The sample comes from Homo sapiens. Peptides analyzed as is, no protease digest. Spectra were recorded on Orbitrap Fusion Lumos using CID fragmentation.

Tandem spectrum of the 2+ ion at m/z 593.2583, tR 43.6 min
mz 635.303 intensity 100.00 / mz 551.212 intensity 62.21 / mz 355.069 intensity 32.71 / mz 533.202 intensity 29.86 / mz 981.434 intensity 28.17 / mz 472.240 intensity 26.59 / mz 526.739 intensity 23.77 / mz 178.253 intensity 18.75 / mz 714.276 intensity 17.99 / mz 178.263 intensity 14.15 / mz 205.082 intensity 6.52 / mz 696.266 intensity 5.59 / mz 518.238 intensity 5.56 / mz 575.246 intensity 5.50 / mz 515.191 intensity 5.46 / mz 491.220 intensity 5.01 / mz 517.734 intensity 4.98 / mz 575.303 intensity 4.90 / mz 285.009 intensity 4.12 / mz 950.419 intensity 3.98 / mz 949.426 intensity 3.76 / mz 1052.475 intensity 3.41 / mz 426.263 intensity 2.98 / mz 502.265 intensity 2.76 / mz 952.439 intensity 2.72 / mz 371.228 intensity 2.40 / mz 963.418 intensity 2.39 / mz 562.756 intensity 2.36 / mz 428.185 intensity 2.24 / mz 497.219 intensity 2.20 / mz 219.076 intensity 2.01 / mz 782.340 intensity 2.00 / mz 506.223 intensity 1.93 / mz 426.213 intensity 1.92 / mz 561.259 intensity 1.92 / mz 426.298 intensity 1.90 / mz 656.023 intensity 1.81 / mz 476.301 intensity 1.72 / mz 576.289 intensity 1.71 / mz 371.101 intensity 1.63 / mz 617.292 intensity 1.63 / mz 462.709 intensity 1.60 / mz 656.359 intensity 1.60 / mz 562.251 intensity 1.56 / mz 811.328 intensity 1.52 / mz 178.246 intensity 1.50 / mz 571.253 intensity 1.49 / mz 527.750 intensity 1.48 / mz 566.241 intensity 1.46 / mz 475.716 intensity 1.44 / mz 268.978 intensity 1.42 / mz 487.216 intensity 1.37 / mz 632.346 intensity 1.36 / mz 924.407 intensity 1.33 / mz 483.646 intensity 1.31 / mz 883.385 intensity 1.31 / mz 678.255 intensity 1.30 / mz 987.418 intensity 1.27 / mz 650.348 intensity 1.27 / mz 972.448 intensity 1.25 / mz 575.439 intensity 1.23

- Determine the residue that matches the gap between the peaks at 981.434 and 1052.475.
  Observed 71.041, residue mass 71.037, matched to alanine (A).

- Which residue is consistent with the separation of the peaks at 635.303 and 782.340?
  A residue mass of 147.035, that of methionine (M) with oxidation, matches the observed gap of 147.037.

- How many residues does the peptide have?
  Residues: 12.

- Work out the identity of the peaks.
  205.082 -> y2+ +AD, 472.240 -> y5+ +PGI, 635.303 -> y6+ +Y, 782.340 -> y7+ +M[Oxidation], 883.385 -> y8+ +T, 551.212 -> b6+, 714.276 -> b7+ +Y, 811.328 -> b8+ +P, 981.434 -> b10+ +GI, 1052.475 -> b11+ +A, 617.292 -> y6-H2O+, 487.216 -> b6-CH4SO+, 533.202 -> b6-H2O+, 696.266 -> b7-H2O+, 963.418 -> b10-H2O+, 561.259 -> parent-CH4SO++

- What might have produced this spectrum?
  SGGTTM[Oxidation]YPGIAD (confidence 0.99)

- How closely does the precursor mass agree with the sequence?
  Referenced to the computed m/z of 593.2583, the error is +0.1 ppm.

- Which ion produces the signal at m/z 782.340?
  The signal at m/z 782.340 corresponds to y7+, namely the last 7 residues (MYPGIAD), charge 1+.

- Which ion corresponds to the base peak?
  The annotation at m/z 635.303 is y6+, which stands for the last 6 residues (YPGIAD), charge 1+.